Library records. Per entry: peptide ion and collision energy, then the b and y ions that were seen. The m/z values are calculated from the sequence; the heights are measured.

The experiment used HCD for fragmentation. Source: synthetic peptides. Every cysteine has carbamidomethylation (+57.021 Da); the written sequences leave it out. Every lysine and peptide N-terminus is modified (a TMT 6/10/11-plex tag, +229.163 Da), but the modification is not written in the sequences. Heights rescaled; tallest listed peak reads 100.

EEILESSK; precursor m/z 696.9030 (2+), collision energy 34
359.213 49 b1
376.276 76 y1
463.308 25 y2
488.255 100 b2
550.340 37 y3
601.339 58 b3
679.382 28 y4
714.424 31 b4
843.466 36 b5
905.551 10 y6
930.498 10 b6
1017.530 10 b7
1034.593 14 y7

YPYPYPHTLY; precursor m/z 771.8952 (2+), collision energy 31
393.234 24 b1
490.286 3 b2
533.272 3 y4
574.292 29 b7++
624.816 27 b8++
630.325 15 y5
653.350 43 b3
681.358 6 b9++
750.402 3 b4
890.441 4 y7
913.466 100 b5
1010.518 1 b6
1147.577 3 b7
1150.557 4 y9

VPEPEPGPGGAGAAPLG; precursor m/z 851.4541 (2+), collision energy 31
189.123 8 y2
286.176 100 y3
329.239 21 b1
357.213 13 y4
555.334 21 b3
652.387 1 b4
767.405 1 y10
781.429 65 b5
878.482 1 b6
921.479 7 y12
935.504 10 b7
1146.599 3 b10
1147.574 1 y14
1217.636 5 b11
1274.658 3 b12
1345.695 13 b13
1416.732 29 b14

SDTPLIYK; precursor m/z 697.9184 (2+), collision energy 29
317.202 11 b1
376.276 26 y1
432.229 100 b2
533.277 47 b3
539.339 44 y2
652.423 18 y3
743.414 17 b5
765.507 6 y4
856.498 33 b6
862.560 59 y5
963.608 63 y6
1019.561 16 b7
1078.635 8 y7

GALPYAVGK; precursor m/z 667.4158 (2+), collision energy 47
287.192 46 b1
358.229 100 b2
376.276 11 y1
433.297 24 y2
471.313 34 b3
532.366 9 y3
568.366 3 b4
603.403 7 y4
731.429 6 b5
766.466 3 y5
802.466 3 b6
863.519 6 y6

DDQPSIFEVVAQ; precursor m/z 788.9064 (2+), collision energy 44
147.076 44 y1
218.114 24 y2
345.197 12 b1
460.224 77 b2
588.283 100 b3
685.335 8 b4
772.367 67 b5
885.452 59 b6
1032.520 16 b7
1161.562 21 b8

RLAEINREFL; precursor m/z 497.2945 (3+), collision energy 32
132.102 62 y1
193.639 33 b1++
250.181 10 b2++
279.170 43 y2
285.700 14 b3++
350.221 100 b4++
386.271 5 b1
406.763 29 b5++
463.785 43 b6++
541.835 10 b7++
564.314 14 y4
606.357 5 b8++
678.357 62 y5
679.891 5 b9++
791.441 38 y6
920.484 14 y7
991.521 10 y8
1104.605 5 y9

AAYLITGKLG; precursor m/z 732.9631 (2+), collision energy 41
301.207 93 b1
372.244 100 b2
535.308 88 b3
546.381 10 y3
603.403 25 y4
638.905 3 b8++
648.392 55 b4
704.450 30 y5
761.476 18 b5
817.534 11 y6
862.524 4 b6
919.545 2 b7
930.619 5 y7
1093.682 3 y8
1164.719 2 y9

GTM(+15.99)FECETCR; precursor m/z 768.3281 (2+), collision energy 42
175.119 100 y1
287.192 44 b1
335.150 24 y2
388.239 62 b2
436.197 75 y3
535.275 23 b3
565.240 20 y4
682.343 12 b4
725.271 66 y5
811.386 11 b5
854.313 17 y6
1001.382 27 y7